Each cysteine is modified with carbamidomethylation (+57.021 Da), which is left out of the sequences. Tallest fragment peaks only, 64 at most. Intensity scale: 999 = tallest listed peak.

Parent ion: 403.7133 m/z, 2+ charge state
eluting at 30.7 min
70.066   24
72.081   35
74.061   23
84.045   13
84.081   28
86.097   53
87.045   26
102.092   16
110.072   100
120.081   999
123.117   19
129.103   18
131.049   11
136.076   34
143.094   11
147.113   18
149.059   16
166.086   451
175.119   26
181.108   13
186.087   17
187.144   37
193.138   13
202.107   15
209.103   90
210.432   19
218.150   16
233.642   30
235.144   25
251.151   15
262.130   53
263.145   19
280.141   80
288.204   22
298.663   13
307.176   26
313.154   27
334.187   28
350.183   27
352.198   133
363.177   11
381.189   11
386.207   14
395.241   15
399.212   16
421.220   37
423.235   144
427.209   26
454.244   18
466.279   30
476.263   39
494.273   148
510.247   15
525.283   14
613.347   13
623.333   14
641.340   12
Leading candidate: TIHAAFF
Conf.: 80%
Peak assignments:
* 74.061 = a1
* 86.097 = imm L/I
* 110.072 = imm H
* 120.081 = imm F
* 166.086 = y1
* 181.108 = int(HA-CO)
* 187.144 = a2
* 209.103 = int(HA)
* 251.151 = int(IH)
* 280.141 = int(HAA)
* 313.154 = y2
* 334.187 = b3-H2O
* 352.198 = b3
* 395.241 = a4
* 423.235 = b4
* 427.209 = int(HAAF)
* 466.279 = a5
* 476.263 = b5-H2O
* 494.273 = b5
* 613.347 = a6
* 623.333 = b6-H2O
* 641.340 = b6

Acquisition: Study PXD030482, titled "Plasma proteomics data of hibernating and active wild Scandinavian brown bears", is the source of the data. The sample comes from Ursus arctos arctos. Sample conditions: material: blood plasma (EDTA); extract: 50K MWCO filter permeate. Digestion: trypsin. Note that the data were acquired on Q Exactive HF with HCD fragmentation.